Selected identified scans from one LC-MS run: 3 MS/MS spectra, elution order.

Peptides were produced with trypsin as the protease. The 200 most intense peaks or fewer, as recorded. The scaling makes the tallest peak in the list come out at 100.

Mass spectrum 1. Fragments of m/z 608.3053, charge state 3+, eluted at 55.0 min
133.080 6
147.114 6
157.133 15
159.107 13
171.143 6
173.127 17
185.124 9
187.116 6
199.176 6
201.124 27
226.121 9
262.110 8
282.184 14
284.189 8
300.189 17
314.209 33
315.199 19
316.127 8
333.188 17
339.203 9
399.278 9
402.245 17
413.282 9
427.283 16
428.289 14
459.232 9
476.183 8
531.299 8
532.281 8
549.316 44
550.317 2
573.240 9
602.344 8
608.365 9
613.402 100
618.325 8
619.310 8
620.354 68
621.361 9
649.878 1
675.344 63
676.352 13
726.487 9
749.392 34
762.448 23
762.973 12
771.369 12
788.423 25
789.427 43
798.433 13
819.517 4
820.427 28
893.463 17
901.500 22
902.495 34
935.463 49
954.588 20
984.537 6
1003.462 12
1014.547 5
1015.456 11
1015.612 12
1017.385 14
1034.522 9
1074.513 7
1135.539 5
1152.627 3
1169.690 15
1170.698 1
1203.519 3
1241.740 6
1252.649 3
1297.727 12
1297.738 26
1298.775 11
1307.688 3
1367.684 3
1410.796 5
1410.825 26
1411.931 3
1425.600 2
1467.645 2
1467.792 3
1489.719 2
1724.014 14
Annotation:
y3 +NLR	402.245
y4 +F	549.316
y5 +A	620.354
y6 +E	749.392
y7 +A	820.427
y8 +D	935.463
y9 +V	1034.522
b9	1003.462
b10 +A	1074.513
y4-H2O	531.299
y4-NH3	532.281
y8-H2O²⁺	459.232
b7-H2O	771.369
a2	157.133
C(cam)TVD internal	476.183
y4 13C	550.317
y5 13C	621.361
First choice: ALLTEC(cam)TVDAEAFNLR
Assignment confidence: 0.90
Matched intensity: 27%; Bonds covered: 7 of 15; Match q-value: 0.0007; Order not shown by the fragments: A1-T7, N14-R16
Another precursor seems to contribute: VSILIGASQDLIPQLKK (3+), giving y1 147.114, b3 300.189, y5 613.402, y6 726.487, b10 984.537, y10 1169.690, y12 1297.738, y13 1410.825

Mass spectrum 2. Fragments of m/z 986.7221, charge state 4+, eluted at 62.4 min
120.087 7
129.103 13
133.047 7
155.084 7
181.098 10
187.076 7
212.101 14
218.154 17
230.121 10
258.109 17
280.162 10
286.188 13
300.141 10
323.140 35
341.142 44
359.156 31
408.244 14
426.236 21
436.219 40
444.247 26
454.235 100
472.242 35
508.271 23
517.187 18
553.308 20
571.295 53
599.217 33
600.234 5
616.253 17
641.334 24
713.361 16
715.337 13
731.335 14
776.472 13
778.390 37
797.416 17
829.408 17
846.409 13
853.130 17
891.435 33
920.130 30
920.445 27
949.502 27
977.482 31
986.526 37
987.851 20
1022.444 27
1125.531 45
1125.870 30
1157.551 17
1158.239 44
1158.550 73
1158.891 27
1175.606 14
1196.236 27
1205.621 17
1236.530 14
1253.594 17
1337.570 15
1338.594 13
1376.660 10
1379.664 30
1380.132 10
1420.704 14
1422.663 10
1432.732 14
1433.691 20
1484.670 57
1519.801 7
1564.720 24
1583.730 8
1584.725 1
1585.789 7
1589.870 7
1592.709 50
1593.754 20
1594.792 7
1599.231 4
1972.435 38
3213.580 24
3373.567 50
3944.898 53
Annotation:
y2 +AK	218.154
y5 +M(ox)YI	641.334
y6 +H	778.390
y8 +ED	1022.444
y12	1484.670
y13 +V	1583.730
y15²⁺ +PT	891.435
y23²⁺	1379.664
y23³⁺	920.130
y28	3213.580
y29 +C(cam)	3373.567
y30³⁺ +V	1158.239
b3 +EGA	258.109
b4 +T	359.156
b5 +L	472.242
b7 +VC(cam)	731.335
b16	1593.754
y1-H2O	129.103
y24-NH3²⁺	1420.704
b4-H2O	341.142
b5-H2O	454.235
b6-H2O	553.308
b14-NH3	1422.663
a5	444.247
parent²⁺	1972.435
QPTV internal	426.236
y13 13C	1584.725
First choice: EGATLVC(cam)GGNQVPRPGFFFQPTVFTDVEDHM(ox)YIAK
Assignment confidence: 0.90
Matched intensity: 42%; Bonds covered: 14 of 34; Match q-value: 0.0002; Order not shown by the fragments: E1-A3, G8-V12, P13-G16, F17-Q20, P21-T22, F24-V27, E28-D29, M31-I33, A34-K35

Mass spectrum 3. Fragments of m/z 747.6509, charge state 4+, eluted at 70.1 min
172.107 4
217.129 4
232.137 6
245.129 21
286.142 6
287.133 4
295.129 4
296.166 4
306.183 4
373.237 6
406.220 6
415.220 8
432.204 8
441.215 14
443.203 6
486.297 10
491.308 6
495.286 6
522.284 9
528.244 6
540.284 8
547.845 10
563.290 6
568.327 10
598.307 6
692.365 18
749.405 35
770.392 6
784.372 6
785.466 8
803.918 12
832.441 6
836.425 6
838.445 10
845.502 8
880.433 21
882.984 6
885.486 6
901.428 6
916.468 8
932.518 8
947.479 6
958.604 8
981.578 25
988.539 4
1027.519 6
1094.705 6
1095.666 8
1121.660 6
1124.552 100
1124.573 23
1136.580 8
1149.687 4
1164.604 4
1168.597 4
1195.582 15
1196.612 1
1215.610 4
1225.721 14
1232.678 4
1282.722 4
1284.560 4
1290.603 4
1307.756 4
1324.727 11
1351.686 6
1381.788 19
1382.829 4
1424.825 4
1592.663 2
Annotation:
y5	692.365
y6 +G	749.405
y7 +M	880.433
y8 +F	1027.519
y9 +P	1124.552
y10 +A	1195.582
y10²⁺	598.307
y12 +GV	1351.686
y15²⁺ +PGT	803.918
y18²⁺ +MVG	947.479
b7	785.466
b9 +PV	981.578
b10²⁺ +I	547.845
b11 +M	1225.721
b13 +VG	1381.788
b19²⁺	932.518
y2-NH3	287.133
y7-NH3²⁺	432.204
b12-NH3	1307.756
PF internal	245.129
First choice: LPFKPTTPVIMVGPGTGVAPFMGFIQER
Assignment confidence: 0.90
Matched intensity: 53%; Bonds covered: 12 of 27; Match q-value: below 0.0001; Order not shown by the fragments: L1-T7, P8-V9, V12-G13, P14-T16, G17-V18, F24-R28